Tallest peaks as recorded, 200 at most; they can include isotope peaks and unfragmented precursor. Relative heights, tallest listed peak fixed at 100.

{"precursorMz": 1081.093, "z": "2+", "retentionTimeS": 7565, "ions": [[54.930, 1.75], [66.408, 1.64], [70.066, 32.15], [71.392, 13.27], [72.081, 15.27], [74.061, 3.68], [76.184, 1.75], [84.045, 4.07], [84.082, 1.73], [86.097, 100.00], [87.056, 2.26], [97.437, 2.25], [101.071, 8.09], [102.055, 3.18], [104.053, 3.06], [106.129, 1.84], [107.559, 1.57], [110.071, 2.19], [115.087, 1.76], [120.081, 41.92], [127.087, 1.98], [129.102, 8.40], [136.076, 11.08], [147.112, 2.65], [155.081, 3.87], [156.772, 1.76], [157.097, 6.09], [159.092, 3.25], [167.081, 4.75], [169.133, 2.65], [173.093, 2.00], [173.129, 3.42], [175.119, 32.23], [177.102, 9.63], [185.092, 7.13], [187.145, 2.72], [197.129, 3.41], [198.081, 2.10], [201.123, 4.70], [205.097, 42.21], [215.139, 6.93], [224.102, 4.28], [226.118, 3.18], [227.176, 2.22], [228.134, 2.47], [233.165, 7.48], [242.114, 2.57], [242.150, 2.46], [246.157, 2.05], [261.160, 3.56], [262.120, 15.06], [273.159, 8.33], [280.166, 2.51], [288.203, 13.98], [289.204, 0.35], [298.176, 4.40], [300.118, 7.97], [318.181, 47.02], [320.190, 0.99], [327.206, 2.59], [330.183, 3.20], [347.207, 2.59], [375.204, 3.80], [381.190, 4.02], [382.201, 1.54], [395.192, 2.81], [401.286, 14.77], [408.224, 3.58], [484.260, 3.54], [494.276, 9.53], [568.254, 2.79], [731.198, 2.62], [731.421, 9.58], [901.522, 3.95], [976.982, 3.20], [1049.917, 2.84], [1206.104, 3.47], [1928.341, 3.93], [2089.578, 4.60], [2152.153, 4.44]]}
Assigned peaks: Imm-P 70.07; Imm-V 72.08; Imm-E-18 84.05; Imm-L/I 86.10; Imm-Q 101.07; Imm-E 102.06; Imm-F 120.08; internal GP-28 127.09; internal GP 155.08; internal PS-28 157.10; internal PS-18 167.08; internal SL-28 173.13; y1 175.12; a2 177.10; internal PS 185.09; internal SL 201.12; b2 205.10; internal GPS-18 224.10; internal LI 227.18; internal GLG 228.13; internal FL-28 233.17; internal GPS 242.11; internal FL 261.16; internal PSL-18 280.17; y2 288.20; y2+i 289.20; internal PSL 298.18; b3 318.18; y3 401.29; y6 731.42; y8 901.52
Peptide: GFLFGPSLAQELGLGC[Propionamide]VLIR (very likely, 90%)
Elemental formula: C100H161N25O26S
Calculated mass: 2160.1765 Da
Share of listed intensity explained: 70%
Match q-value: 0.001
Source protein: Adenine phosphoribosyltransferase (APRT, P07741)
Precursor neutral mass: 2160.171 Da
Residues the ladder does not order: G1-F2, F4-L12, G13-L14, G15-V17

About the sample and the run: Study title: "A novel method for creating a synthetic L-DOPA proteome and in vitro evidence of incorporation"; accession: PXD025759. This one is from Homo sapiens. Sample details: strain: SH-SY5Y; material: cell lysate tryptic digest (pooled, untreated cells); treatment: none (unconverted control digest); dose: none. Protease for the digest: trypsin. Recorded on Q Exactive.